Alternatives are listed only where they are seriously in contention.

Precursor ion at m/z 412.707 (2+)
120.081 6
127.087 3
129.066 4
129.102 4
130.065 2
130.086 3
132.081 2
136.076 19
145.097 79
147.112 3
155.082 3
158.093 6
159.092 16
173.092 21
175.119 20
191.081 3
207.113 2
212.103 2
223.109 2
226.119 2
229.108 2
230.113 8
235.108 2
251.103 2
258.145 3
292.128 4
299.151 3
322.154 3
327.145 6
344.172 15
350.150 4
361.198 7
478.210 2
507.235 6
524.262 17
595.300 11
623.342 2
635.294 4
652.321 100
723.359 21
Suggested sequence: TAGAYWR, 99%
Formula: C38H53N11O10
Intensity explained: 89%
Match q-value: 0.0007
Species: Escherichia coli
Order taken from the database: none
Explained peaks:
y1	175.119
y2	361.198
y3	524.262
y4	595.300
y5	652.321
y6	723.359
b2	173.092
b3	230.113
y1-NH3	158.093
y2-NH3	344.172
y3-NH3	507.235
y5-NH3	635.294
b2-H2O	155.082
b3-H2O	212.103
a2	145.097
internal AG	129.066
internal AY-CO	207.113
internal AY	235.108
internal GAY	292.128
internal YW-CO	322.154
internal YW	350.150
internal GAYW	478.210
Y immonium	136.076
W immonium	159.092

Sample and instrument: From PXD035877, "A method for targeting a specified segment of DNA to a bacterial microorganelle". The sample was obtained from Escherichia coli. Sample conditions: strain: JW0336 (Keio collection, lacI deletion); material: affinity-purified Pdu microcompartments; treatment: L-arabinose induction; dose: 0.4% L-arabinose; time: 1 h induction; medium: M9 minimal medium with 0.2% glucose; extract: SDS-PAGE gel band tryptic digest; method: nanoLC C18, solariX XR FT-ICR, HCD MS/MS. The enzyme used for digestion was trypsin. The data were collected using HCD fragmentation.